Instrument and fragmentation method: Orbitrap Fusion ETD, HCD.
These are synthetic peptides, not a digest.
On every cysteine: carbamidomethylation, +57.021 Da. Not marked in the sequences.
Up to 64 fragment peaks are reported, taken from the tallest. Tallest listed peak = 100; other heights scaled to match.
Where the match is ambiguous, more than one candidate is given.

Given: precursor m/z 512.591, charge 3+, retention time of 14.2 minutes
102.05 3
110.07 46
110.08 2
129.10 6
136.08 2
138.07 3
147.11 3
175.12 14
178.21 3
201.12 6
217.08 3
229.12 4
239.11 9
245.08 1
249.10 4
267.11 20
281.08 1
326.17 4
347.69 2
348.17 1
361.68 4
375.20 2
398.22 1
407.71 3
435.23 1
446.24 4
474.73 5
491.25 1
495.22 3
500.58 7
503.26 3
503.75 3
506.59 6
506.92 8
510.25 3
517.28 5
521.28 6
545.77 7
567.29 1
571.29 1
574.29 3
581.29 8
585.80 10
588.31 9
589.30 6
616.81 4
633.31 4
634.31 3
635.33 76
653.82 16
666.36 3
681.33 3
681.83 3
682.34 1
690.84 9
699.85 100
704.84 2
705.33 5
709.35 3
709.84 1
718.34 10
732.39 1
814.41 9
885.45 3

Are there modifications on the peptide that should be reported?
No reportable modification.

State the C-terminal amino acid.
Arginine [R].

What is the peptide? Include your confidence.
- HEVERAPEAAAAER (prob. 99%)

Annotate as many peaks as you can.
y13++	699.85
y12++	635.33
imm(H)	110.07
b2+	267.11
y1+	175.12
y11++	585.80
a2+	239.11
y8+	814.41
y13-H2O++	690.84
y6+	588.31
precursor-H2O+++ 13C	506.92
b11++	581.29
b10++	545.77
precursor-H2O+++	506.59
y10++	521.28
internal EV-CO	201.12
b6-NH3+	705.33
y5+	517.28
b8++	474.73
b5++	326.17
y4+	446.24
b12++	616.81
b2-H2O+	249.10
b5-H2O+	633.31
internal EV	229.12
b6++	361.68
y9+	885.45
imm(E)	102.05
b13++ 13C	681.83
b9++	510.25
b4+	495.22
y8++	407.71
b13++	681.33
b5-H2O+ 13C	634.31
y3+	375.20
y6-NH3+	571.29
b3-H2O+	348.17

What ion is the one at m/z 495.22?
The ion b4+ accounts for m/z 495.22: the first 4 residues (HEVE), charge 1+.

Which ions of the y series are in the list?
y1, y3, y4, y5, y6, y8, y9, y10, y11, y12 and y13.